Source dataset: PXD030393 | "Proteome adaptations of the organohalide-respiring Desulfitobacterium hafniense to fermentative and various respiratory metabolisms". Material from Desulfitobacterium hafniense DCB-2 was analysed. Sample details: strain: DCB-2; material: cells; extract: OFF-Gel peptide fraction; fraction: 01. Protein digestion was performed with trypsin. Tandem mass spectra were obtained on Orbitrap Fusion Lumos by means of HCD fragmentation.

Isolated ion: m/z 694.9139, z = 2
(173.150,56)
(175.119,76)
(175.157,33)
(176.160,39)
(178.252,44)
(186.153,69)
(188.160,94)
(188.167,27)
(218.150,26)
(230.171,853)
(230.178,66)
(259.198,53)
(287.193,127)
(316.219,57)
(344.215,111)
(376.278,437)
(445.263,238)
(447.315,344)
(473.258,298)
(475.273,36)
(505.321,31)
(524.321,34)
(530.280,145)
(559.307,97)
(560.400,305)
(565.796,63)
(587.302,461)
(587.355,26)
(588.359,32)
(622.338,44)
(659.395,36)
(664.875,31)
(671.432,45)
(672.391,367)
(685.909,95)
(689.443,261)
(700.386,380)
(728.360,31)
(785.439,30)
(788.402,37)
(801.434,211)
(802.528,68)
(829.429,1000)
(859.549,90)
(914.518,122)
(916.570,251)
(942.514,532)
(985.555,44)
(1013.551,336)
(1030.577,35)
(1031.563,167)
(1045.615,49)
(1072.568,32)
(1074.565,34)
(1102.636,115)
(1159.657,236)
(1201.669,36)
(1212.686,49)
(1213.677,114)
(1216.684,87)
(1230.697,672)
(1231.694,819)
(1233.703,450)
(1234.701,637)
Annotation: 376.278 [y1], 447.315 [y2], 560.400 [y3], 689.443 [y4], 802.528 [y5], 859.549 [y6], 916.570 [y7], 1045.615 [y8], 1102.636 [y9], 287.193 [b1], 344.215 [b2], 473.258 [b3], 530.280 [b4], 587.302 [b5], 700.386 [b6], 829.429 [b7], 942.514 [b8], 1013.551 [b9], 671.432 [y4-H2O], 259.198 [a1], 316.219 [a2], 445.263 [a3], 559.307 [a5], 672.391 [a6], 801.434 [a7], 914.518 [a8], 985.555 [a9], 685.909 [precursor-H2O²⁺], 230.171 [intact tag]
ID: (+229.16)-GGEGGIELAK(+229.16) - secure
PTMs: a TMT 6/10/11-plex tag on the N-terminus and a TMT 6/10/11-plex tag on K10; Elemental formula: C55[13C]8H107N13[15N]2O19; Monoisotopic mass: 1387.8077 Da; Precursor mass error: +4.0 ppm; Bond coverage: 9 of 9; Source protein: Formate--tetrahydrofolate ligase 1 (fhs1, Q251P8); Residues: 412-421; Organism: Desulfitobacterium hafniense; Neutral mass: 1387.813 Da; Residues the ladder does not order: none